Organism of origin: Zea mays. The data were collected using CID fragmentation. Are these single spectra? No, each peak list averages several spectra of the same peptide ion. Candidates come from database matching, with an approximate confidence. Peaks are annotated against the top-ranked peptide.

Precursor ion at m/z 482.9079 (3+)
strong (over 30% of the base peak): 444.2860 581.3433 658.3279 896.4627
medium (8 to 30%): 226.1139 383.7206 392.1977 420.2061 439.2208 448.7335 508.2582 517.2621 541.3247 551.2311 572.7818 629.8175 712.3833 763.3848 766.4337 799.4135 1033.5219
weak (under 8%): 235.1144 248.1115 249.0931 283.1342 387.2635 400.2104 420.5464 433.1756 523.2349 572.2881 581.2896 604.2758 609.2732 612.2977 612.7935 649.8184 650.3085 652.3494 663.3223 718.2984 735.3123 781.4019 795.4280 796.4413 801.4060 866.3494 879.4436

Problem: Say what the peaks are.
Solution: 387.26 (y3+ +VLR); 444.29 (y4+ +G); 581.34 (y5+ +H); 712.38 (y6+ +M); 799.41 (y7+ +S); 400.21 (y7++); 896.46 (y8+ +P); 448.73 (y8++); 1033.52 (y9+ +H); 517.26 (y9++); 581.29 (y10++ +Q); 629.82 (y11++ +P); 658.33 (y12++ +G); 439.22 (y12+++); 551.23 (b5+); 735.31 (b7+ +PS); 866.35 (b8+ +M); 781.40 (y7-H2O+); 879.44 (y8-NH3+); 508.26 (y9-H2O++); 572.29 (y10-H2O++); 572.78 (y10-NH3++); 649.82 (y12-NH3++); 523.23 (a5+); 226.11 (internal PQ); 235.11 (internal HP); 283.13 (internal GPQ); 609.27 (internal PSMHGV)

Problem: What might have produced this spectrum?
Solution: MGPQHPSMHGVLR, 99%